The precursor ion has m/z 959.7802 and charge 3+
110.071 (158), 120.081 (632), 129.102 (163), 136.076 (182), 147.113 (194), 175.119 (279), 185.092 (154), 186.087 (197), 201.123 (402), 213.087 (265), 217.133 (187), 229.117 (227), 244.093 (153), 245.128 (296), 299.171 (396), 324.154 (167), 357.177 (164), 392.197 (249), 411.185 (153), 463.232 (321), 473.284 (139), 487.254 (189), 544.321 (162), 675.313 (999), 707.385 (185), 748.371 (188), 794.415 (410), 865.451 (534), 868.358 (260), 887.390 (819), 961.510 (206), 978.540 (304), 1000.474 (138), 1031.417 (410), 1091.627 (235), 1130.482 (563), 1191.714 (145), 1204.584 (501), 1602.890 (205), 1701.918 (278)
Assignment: PDAADFNHYVPFFLQDIPDPDGC(+57.02)VK - very likely, 90%
Calculated monoisotopic mass: 2876.3116 Da; Mass error: +2.5 ppm; Share of listed intensity explained: 59%; Bonds covered: 9 of 24; Stretches of unproven order: P1-D2, A3-H8, P11-D16, P18-D19, P20-D21, G22-V24
Peaks accounted for:
* 110.071 = imm H
* 120.081 = imm F
* 129.102 = y1-H2O
* 136.076 = imm Y
* 147.113 = y1
* 185.092 = a2
* 201.123 = internal DI-CO
* 213.087 = b2
* 217.133 = internal PF-CO
* 229.117 = internal DI
* 244.093 = internal QD
* 245.128 = internal PF
* 357.177 = internal LQD
* 392.197 = internal PFF
* 463.232 = y4
* 675.313 = y6
* 868.358 = b8
* 887.390 = y8
* 1000.474 = y9
* 1031.417 = b9
* 1130.482 = b10

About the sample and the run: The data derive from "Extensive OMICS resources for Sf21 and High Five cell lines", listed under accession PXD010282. The study's record names Spodoptera frugiperda and Trichoplusia ni. The sample: strain: Sf21; material: cells; extract: tryptic peptides, high pH reversed-phase prefractionated; method: MaxQuant Andromeda peak list, HCD FTMS. Protease: trypsin. Multiply charged fragments may be listed at their singly charged m/z, since the data were charge-deconvoluted.